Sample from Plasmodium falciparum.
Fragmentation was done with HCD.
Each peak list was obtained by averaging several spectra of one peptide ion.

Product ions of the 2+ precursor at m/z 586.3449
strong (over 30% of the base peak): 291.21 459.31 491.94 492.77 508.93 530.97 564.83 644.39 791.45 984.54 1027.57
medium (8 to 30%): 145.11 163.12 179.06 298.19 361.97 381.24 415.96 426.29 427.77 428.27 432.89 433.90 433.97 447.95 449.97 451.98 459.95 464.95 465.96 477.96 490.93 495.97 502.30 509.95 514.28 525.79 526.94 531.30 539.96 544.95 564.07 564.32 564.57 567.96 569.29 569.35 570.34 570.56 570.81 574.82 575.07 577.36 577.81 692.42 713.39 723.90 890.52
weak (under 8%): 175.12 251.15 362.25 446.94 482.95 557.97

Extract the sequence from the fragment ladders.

The precursor sits at m/z 586.3449 with charge 2+, so the neutral mass is 1170.675 Da.

The y series goes from the C-terminus, and its starting value is water plus a proton (19.018):
y1 291.21: +272.19 = K(+144.10)
y2 362.25: +71.04 = A
y3 459.31: +97.06 = P
y5 644.39: +185.08 = maybe A + N, or G + Q; order not shown
y6 791.45: +147.06 = F
y7 890.52: +99.07 = V
Interval from the last y ion to the full peptide (MH+): 281.16 = H with the terminal +144.10

The b-ion series, read from the N-terminus, with a start of 1.007 (one proton):
b2 381.24: +380.23 = maybe H + V, after taking off the terminal +144.10; order not shown
b 713.39: +332.15 = a gap of unknown composition
From the last b ion up to MH+ less water: 440.28 = a gap of unknown composition

The steps fix [iTRAQ4plex]-HVF[185.08]PAK[iTRAQ4plex], where a mass stands for residues that they leave open.

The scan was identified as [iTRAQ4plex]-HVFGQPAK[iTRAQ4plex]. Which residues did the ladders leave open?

185.08 = GQ (calculated 185.080)
Calculated mass 1170.675 Da; observed 1170.675 Da.

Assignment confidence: 0.99
Fragment annotation: 145.11 -> cleaved tag, 291.21 -> y1, 362.25 -> y2, 381.24 -> b2, 459.31 -> y3, 569.35 -> y4-H2O, 570.34 -> y4-NH3, 644.39 -> y5, 713.39 -> b5, 791.45 -> y6, 890.52 -> y7